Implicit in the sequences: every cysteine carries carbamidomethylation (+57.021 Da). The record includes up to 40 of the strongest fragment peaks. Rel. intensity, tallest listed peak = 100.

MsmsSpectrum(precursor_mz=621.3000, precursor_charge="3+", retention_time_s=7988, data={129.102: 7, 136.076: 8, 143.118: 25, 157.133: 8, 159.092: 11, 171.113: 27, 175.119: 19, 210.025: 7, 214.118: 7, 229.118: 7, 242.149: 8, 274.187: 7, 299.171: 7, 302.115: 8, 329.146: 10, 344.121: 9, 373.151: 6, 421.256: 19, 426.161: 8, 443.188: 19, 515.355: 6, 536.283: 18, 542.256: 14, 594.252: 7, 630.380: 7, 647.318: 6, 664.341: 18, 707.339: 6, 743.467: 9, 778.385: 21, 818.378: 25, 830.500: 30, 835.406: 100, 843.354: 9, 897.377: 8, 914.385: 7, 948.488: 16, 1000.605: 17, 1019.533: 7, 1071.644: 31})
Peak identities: 175.119 -> y1; 274.187 -> y2; 421.256 -> y3; 536.283 -> y4; 664.341 -> y5; 778.385 -> y6; 835.406 -> y7; 948.488 -> y8; 1019.533 -> y9; 214.118 -> b2; 443.188 -> b4; 542.256 -> b5; 647.318 -> y5-NH3; 818.378 -> y7-NH3; 426.161 -> b4-NH3; 897.377 -> b8-NH3; 302.115 -> internal WD; 329.146 -> internal NDV; 344.121 -> internal NND; 373.151 -> internal WDA; 159.092 -> immonium W
Leading candidate: VNNDVWDALGNQDFVR
Match confidence: 99%
Modifications: none
Chemical formula: C81H120N24O27
Calculated mass: 1860.8755 Da
Mass error: +1.4 ppm
Matched intensity: 60%
Backbone bonds with an ion: 12 of 15
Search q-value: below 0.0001
Protein match: Phosphoenolpyruvate carboxykinase [GTP] (pck-2, O02286)
Taxon: Caenorhabditis elegans
Neutral mass: 1860.878 Da
Stretches of unproven order: V1-N2, N3-D4, W6-D7
Probably co-isolated: AVAGLSLDAILAK, charge 2, m/z 621.38; its peaks: 171.113 -> b2; 242.149 -> b3; 299.171 -> b4; 515.355 -> y5; 630.380 -> y6; 743.467 -> y7; 830.500 -> y8; 1000.605 -> y10; 1071.644 -> y11

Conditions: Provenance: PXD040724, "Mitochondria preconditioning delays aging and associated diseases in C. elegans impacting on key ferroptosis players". The specimen is from Caenorhabditis elegans. The sample: material: whole worms; extract: tryptic digest of worm lysate. The digestion used trypsin. Data were collected on Q Exactive.